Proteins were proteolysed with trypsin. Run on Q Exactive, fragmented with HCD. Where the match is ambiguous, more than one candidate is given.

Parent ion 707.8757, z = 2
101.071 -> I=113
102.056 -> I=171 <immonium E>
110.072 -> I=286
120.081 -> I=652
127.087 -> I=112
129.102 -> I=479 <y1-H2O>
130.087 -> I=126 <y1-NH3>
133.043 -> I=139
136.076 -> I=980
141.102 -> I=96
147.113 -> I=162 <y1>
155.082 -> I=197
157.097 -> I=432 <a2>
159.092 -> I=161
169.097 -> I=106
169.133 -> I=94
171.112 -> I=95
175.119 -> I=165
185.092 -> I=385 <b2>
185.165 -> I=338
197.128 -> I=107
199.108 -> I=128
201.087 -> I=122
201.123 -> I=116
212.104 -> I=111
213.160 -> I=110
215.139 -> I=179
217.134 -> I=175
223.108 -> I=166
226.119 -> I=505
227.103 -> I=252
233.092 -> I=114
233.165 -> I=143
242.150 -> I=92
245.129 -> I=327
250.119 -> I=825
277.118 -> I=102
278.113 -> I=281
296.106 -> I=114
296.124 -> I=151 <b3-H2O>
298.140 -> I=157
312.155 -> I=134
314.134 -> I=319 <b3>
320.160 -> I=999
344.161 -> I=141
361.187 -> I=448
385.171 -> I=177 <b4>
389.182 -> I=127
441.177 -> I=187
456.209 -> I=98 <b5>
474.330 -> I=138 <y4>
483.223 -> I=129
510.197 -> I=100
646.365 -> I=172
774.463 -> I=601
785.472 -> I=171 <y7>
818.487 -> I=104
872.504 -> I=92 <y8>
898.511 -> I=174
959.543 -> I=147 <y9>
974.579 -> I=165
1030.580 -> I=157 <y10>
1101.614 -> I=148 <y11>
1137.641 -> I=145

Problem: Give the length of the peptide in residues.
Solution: Residues: 14.

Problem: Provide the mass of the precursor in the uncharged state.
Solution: First m/z − 1.00728, then × 2: 1413.737 Da.

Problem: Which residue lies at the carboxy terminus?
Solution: K = lysine.

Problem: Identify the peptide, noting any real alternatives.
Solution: SPEAASSPVDTLLK, very strong, 99%

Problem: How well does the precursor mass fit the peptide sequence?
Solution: Since the calculated m/z is 707.8748, the error works out to +1.2 ppm.

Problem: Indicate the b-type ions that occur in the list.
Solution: b2, b3, b4 and b5.